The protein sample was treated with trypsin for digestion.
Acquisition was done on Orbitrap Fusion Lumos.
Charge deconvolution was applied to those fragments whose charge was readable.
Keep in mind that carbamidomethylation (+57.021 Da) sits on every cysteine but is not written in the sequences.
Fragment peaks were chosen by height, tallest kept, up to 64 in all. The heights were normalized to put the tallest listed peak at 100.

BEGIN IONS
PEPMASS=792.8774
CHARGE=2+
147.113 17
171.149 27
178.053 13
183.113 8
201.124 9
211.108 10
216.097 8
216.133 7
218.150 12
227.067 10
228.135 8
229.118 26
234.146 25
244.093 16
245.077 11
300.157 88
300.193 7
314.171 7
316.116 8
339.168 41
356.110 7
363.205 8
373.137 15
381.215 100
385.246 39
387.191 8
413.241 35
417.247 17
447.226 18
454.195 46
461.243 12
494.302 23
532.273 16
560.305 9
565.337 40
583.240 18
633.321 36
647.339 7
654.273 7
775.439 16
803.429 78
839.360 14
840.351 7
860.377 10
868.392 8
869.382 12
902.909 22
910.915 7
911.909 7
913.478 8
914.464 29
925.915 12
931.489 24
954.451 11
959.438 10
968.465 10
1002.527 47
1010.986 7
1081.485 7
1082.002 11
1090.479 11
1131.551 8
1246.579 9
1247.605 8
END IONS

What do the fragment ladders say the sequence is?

Precursor: m/z 792.8774; charge: 2+; neutral mass: 1583.740 Da.

y series, read from the C-terminus, starting from water plus a proton (19.018):
y1 147.113: +128.095 = K
y2 218.150: +71.037 = A
y4 417.247: +199.097 = a gap, perhaps A + Q
y5 532.273: +115.026 = D
y6 633.321: +101.048 = T
y8 803.429: +170.108 = a gap, perhaps A + V, or G + L/I
y9 931.489: +128.060 = Q
y10 1002.527: +71.038 = A
y11 1131.551: +129.024 = E
y12 1246.579: +115.028 = D
Spacing between the final y ion and MH+: 338.17 = a stretch that the mass alone does not identify

b series (read from the N-terminus; start 1.007, a proton):
b 211.108: +210.101 = a stretch that the mass alone does not identify
b 339.168: +128.060 = Q
b 454.195: +115.027 = D
b 583.240: +129.045 = E
b 654.273: +71.033 = A
b 839.360: +185.087 = a gap, perhaps A + N, or G + Q

From b 839.360, y 803.429 and the neutral mass: 57.03 = G
From b 839.360, y 633.321 and the neutral mass: 113.07 = L/I

These steps get as far as (210.101 Da)QDEAQGLTD(199.097 Da)AK, leaving the gaps open. Leu and Ile weigh the same, so both are written L.

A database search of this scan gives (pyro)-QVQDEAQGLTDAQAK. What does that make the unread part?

Gap 210.101 -> (pyro)-QV (210.100)
Gap 199.097 -> AQ (199.096)
The whole peptide comes to 1583.743 Da, against 1583.740 measured.

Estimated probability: 99%
Peaks accounted for:
y8+	803.429
y10+	1002.527
b4+	454.195
b3+	339.168
y6+	633.321
y9-NH3+	914.464
y9+	931.489
b5+	583.240
y1+	147.113
y4+	417.247
y5+	532.273
internal-QDE	373.137
b8+	839.360
y2+	218.150
b2+	211.108
y2-NH3+	201.124
y12+	1246.579
y11+	1131.551
a2+	183.113
internal-GLTD	387.191
y9-H2O+	913.478
internal-DEA	316.116
b6+	654.273